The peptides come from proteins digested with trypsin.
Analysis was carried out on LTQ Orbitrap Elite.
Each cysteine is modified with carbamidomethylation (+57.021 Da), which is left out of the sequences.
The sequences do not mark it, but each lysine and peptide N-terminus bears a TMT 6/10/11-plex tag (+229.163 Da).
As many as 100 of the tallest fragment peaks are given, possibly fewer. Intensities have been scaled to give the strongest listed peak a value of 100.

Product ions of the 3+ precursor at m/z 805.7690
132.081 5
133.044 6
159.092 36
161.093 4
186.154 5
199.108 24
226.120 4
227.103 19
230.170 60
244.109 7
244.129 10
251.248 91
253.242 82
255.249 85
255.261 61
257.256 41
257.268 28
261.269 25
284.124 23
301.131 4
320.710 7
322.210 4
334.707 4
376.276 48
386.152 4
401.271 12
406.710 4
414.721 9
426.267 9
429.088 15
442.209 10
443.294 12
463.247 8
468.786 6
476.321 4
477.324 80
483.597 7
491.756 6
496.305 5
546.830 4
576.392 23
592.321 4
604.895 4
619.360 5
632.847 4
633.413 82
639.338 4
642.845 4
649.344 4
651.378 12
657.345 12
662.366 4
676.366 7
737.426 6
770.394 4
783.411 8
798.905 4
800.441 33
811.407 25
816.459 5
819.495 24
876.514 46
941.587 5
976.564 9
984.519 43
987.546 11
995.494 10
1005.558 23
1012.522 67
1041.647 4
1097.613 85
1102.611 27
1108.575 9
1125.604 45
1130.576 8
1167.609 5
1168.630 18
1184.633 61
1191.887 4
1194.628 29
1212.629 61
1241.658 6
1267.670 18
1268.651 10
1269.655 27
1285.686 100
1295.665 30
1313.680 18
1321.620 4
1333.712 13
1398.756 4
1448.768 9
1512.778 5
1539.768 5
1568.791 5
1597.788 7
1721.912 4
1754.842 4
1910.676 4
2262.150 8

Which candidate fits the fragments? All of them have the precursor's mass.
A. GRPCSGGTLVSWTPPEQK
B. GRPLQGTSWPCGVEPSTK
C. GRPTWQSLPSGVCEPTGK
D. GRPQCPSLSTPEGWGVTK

The answer is D, GRPQCPSLSTPEGWGVTK. Matched b and y fragment ions: 2 for A, 3 for B, 2 for C and 20 for D.

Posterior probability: 99%
Assigned peaks: y1+ +K = 376.276, y2+ +T = 477.324, y3+ +V = 576.392, y4+ +G = 633.413, y5+ +W = 819.495, y6+ +G = 876.514, y7+ +E = 1005.558, y8+ +P = 1102.611, b2+ +GR = 443.294, b4++ +PQ = 334.707, b5++ +C = 414.721, b6++ +P = 463.247, b7+ +S = 1012.522, b8+ +L = 1125.604, b9+ +S = 1212.629, b10+ +T = 1313.680, b10++ = 657.345, b12+ +PE = 1539.768, b12++ = 770.394, b13++ +G = 798.905, y7-H2O+ = 987.546, b2-NH3+ = 426.267, b4-NH3+ = 651.378, b5-NH3+ = 811.407, b7-NH3+ = 995.494, b8-NH3+ = 1108.575, b9-H2O+ = 1194.628, b10-H2O+ = 1295.665, a7+ = 984.519, a8+ = 1097.613, a10+ = 1285.686, internal PEG = 284.124, internal GWG = 301.131, internal PQC = 386.152, immonium C(cam) = 133.044, immonium W = 159.092, cleaved tag = 230.170